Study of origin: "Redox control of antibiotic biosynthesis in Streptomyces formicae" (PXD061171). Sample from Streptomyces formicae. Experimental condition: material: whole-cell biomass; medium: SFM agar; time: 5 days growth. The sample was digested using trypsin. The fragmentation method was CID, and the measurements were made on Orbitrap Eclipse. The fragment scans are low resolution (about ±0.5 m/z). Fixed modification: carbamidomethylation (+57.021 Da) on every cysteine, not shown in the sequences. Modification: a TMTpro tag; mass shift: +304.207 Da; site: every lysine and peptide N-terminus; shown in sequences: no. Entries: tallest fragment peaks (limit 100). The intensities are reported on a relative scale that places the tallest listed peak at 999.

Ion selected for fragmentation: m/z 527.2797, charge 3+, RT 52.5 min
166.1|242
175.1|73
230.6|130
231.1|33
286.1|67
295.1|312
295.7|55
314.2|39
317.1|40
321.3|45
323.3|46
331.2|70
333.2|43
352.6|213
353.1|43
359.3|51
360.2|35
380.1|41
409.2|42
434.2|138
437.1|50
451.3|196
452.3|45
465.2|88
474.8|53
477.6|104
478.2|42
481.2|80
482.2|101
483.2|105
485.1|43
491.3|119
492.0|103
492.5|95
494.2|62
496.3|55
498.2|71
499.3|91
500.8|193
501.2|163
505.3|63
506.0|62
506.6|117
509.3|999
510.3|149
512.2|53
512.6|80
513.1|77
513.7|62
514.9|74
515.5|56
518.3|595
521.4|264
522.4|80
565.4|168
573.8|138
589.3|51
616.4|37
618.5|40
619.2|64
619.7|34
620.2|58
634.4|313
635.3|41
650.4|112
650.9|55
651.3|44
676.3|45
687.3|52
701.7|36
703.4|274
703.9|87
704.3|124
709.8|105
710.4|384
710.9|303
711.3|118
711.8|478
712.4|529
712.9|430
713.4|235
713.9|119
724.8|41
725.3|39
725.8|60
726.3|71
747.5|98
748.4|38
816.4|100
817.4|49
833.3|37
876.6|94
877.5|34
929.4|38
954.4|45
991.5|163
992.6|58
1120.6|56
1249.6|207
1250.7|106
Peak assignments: 175.1 y1, 331.2 y2, 166.1 y2 2+, 230.6 y3 2+, 589.3 y4, 295.1 y4 2+, 352.6 y5 2+, 833.3 y6, 573.8 y9 2+, 434.2 b1, 634.4 b3, 747.5 b4, 876.6 b5, 991.5 b6, 496.3 b6 2+, 1120.6 b7, 1249.6 b8, 703.4 b9 2+, 314.2 y2-NH3, 687.3 y5-NH3, 929.4 y7-NH3, 635.3 b3 isotope, 748.4 b4 isotope, 877.5 b5 isotope, 992.6 b6 isotope, 1250.7 b8 isotope
Assignment: ESLIEDEERR
Chance of being right: 99%
Also possible: n/a
PTMs: only the fixed ones
Elemental formula: C59[13C]7H111N17[15N]2O25
Error: -0.1 ppm
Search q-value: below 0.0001
Protein: Magnesium and cobalt efflux protein CorC (KY5_2656c, A0A291Q8C5)
Location: 178-187
Taxon: Streptomyces formicae
Residues whose order the peaks leave open: S2-L3